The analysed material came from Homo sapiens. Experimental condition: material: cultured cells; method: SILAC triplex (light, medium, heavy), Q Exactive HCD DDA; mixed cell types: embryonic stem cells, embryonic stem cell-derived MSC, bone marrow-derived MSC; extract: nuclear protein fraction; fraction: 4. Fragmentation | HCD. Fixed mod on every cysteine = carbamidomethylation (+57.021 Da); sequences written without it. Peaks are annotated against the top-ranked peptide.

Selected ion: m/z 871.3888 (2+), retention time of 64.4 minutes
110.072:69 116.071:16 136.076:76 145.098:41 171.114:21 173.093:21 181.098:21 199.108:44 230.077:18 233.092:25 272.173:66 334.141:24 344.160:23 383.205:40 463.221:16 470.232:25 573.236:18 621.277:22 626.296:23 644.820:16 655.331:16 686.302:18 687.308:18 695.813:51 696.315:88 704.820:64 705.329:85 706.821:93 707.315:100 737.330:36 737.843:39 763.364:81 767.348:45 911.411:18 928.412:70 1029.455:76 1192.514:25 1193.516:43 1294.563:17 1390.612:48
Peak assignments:
383.21	y3
470.23	y4
686.30	y6
1029.46	y10
1192.51	y11
1390.61	y13
695.81	y13(2+)
928.41	b9
687.31	y13-NH3(2+)
737.33	y14-H2O(2+)
233.09	b2-H2O
334.14	b3-H2O
110.07	imm H
136.08	imm Y
Best hit: YSTPTYTGGQSESHVQ
Estimated confidence: good
Also possible: none close
Elemental formula: C74H108N20O29
Calculated monoisotopic mass: 1740.7591 Da
Precursor error: +2.3 ppm
Bonds covered: 7 of 15
Source protein: tRNA (guanine(27)-N(2))-dimethyltransferase (TRMT1L, Q7Z2T5)
Neutral mass: 1740.763 Da
Residues the ladder does not order: Y1-T3, P4-T5, T7-G9, S11-E12, H14-Q16